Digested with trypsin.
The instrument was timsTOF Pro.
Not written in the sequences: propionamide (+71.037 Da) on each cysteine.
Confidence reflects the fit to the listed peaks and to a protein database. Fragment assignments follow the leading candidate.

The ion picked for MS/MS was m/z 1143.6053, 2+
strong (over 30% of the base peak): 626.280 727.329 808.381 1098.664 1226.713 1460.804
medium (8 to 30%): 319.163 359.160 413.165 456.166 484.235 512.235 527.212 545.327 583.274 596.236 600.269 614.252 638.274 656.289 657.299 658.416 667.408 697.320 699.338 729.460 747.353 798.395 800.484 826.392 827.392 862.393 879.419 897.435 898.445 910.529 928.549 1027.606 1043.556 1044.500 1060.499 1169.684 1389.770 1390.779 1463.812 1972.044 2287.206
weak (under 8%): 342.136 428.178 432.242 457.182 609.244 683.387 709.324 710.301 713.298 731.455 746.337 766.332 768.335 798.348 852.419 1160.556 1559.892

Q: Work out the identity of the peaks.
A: 319.163: y3; 432.242: y4; 545.327: y5; 658.416: y6; 729.460: y7; 800.484: y8; 928.549: y9; 1027.606: y10; 1098.664: y11; 1169.684: y12; 1226.713: y13; 1389.770: y14; 1460.804: y15; 1559.892: y16; 1972.044: y20; 1043.556: y21²⁺; 656.289: b6; 727.329: b7; 826.392: b8; 897.435: b9; 1060.499: b10; 910.529: y9-H2O; 638.274: b6-H2O; 709.324: b7-H2O; 710.301: b7-NH3; 808.381: b8-H2O; 879.419: b9-H2O; 413.165: int PDEA; 512.235: int PDEAV; 583.274: int PDEAVA; 1390.779: y14 iso1

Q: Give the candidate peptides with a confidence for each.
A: {"SINPDEAVAYGAAVQAAILIGDK": "secure"}